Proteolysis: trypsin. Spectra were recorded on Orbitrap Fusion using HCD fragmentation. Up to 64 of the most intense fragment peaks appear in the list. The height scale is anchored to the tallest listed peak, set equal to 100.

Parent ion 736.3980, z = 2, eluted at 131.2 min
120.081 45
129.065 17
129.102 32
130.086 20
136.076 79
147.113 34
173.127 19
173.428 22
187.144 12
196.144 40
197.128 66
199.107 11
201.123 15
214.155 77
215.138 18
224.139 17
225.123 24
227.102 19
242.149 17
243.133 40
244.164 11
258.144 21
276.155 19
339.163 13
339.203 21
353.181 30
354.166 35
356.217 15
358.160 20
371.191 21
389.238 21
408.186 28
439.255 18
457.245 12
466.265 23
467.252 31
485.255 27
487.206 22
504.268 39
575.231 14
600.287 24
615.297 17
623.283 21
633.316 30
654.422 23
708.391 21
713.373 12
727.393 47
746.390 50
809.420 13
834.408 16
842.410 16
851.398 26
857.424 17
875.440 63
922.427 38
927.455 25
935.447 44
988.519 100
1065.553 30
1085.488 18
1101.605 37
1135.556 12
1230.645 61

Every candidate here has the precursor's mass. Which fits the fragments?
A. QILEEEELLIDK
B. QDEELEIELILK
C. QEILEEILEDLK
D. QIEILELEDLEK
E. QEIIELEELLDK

The peptide is QIEILELEDLEK (D). Matched b and y ion counts: 4 for A, 1 for B, 5 for C, 12 for D and 5 for E.

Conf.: 99%
Peak annotations:
129.10	y1-H2O
130.09	y1-NH3
147.11	y1
214.16	a2
215.14	int(IE-CO)
224.14	b2-H2O
225.12	b2-NH3
242.15	b2
243.13	int(IE)
258.14	y2-H2O
276.16	y2
353.18	b3-H2O
354.17	b3-NH3
356.22	int(IEI)
358.16	int(LED)
371.19	b3
389.24	y3
466.27	b4-H2O
467.25	b4-NH3
487.21	int(ELED)
504.27	y4
615.30	y5-H2O
633.32	y5
708.39	b6-H2O
727.39	precursor-H2O++
746.39	y6
857.42	y7-H2O
875.44	y7
988.52	y8
1065.55	b9-H2O
1101.61	y9
1230.65	y10